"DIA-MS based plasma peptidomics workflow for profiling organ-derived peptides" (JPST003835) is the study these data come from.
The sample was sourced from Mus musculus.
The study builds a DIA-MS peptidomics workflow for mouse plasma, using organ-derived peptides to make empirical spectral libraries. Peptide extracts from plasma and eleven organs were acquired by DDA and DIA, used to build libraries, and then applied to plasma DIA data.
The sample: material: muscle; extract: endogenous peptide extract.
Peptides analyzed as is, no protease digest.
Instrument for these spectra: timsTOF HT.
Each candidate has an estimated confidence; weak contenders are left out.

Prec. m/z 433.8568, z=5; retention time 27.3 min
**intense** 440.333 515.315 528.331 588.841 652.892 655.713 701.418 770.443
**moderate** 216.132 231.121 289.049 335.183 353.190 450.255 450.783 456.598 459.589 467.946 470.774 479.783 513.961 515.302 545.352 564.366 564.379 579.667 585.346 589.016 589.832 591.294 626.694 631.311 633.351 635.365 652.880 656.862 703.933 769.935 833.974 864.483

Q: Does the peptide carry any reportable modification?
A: The answer is no.

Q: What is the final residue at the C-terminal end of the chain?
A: R = arginine.

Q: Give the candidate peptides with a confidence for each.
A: LANLSKHPKFEEILTRLR
Estimated confidence: confident

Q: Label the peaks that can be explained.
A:
701.418	y11^2
588.841	y9^2
652.892	y10^2
528.331	y4-17
515.302	y8^2
585.346	y14^3
216.132	int. SK
545.352	y4
450.783	y7^2
626.694	b16^3
633.351	b11^2
631.311	int. PKFEE
769.935	y12^2
467.946	y11^3